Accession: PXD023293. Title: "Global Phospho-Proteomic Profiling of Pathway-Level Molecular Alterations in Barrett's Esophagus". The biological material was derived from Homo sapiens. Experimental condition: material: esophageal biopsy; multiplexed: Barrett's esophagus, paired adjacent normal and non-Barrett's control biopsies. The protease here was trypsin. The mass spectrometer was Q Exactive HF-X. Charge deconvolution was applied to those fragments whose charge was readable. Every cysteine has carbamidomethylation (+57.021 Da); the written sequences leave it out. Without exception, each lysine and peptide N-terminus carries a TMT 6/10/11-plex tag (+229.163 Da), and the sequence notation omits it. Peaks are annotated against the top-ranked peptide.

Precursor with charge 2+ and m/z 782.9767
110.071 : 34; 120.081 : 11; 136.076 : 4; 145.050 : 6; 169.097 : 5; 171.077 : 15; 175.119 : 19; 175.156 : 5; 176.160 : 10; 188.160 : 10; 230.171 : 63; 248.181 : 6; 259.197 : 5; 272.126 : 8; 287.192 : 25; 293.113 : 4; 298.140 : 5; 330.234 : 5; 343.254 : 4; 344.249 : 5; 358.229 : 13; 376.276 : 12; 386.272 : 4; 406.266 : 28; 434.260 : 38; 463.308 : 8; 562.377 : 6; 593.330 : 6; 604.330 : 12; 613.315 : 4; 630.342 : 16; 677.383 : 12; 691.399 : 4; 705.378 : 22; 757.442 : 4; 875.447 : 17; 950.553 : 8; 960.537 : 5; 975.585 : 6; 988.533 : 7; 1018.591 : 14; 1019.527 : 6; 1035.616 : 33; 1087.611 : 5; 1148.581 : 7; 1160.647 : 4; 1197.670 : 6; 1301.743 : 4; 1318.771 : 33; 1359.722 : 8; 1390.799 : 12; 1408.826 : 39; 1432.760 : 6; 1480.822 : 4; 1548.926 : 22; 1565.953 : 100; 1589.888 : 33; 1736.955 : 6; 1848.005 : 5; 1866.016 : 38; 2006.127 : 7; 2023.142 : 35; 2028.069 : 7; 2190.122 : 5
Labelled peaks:
| m/z | ion |
|---|---|
| 230.17 | tag ion |
| 630.34 | b3 |
| 376.28 | y1 |
| 120.08 | imm(F) |
| 463.31 | y2 |
| 562.38 | y3 |
| 386.27 | b1 |
| 613.32 | b3-NH3 |
Rank 1: REDLFIVSK - good, 90%
PTMs: only the fixed ones | Chemical formula: C66[13C]8H123N15[15N]2O19 | Theoretical neutral mass: 1563.9390 Da | Precursor mass error: -0.1 ppm | Share of listed intensity explained: 13% | Cleavages seen: 5 of 8 | Precursor neutral mass: 1563.939 Da | Residues the ladder does not order: E2-D3, L4-I6